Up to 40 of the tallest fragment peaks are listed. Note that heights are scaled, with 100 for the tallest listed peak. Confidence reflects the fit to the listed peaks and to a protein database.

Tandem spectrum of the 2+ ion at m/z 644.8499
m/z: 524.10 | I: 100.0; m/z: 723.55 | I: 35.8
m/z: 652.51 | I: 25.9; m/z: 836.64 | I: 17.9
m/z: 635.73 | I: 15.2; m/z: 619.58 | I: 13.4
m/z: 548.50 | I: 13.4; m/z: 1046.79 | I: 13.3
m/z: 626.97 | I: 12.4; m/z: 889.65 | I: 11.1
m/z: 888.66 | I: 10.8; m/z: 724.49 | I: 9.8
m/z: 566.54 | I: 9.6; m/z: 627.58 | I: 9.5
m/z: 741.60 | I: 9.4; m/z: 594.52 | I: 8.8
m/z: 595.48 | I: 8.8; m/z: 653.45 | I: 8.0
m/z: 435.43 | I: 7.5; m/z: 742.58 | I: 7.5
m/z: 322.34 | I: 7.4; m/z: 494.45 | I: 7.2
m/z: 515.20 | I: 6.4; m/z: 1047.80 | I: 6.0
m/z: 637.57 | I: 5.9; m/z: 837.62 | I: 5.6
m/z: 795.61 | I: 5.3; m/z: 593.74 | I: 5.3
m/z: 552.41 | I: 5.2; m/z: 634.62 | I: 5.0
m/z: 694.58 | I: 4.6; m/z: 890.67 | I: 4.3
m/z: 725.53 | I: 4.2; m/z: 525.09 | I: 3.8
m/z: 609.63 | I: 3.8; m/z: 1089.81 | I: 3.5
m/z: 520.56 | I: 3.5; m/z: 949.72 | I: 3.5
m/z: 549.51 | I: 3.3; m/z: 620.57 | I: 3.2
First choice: ELPIIAGTGDFR
Conf.: 0.99
Calculated mass: 1287.6823 Da
Observed mass: 1287.685 Da
Residues the ladder does not order: E1-L2, P3-I4, G9-R12
Fragment assignments: 435.43 b4-18, 494.45 y4, 524.10 y10^2, 548.50 b5-18, 566.54 b5, 595.48 y5, 609.63 a6, 619.58 b6-18, 634.62 y6-18, 637.57 b6, 652.51 y6, 653.45 y6 isotope, 694.58 b7, 723.55 y7, 724.49 y7 isotope, 795.61 b8, 836.64 y8, 837.62 y8 isotope, 1046.79 y10, 1047.80 y10 isotope

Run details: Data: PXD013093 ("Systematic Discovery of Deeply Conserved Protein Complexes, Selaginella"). Sample from Selaginella moellendorffii. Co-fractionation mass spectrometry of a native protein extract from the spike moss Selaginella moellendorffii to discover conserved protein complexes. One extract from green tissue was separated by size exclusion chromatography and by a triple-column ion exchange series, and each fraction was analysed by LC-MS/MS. Proteins were proteolysed with trypsin. MS used: Orbitrap Fusion Lumos. MS2 resolution: low (0.5 m/z tolerance).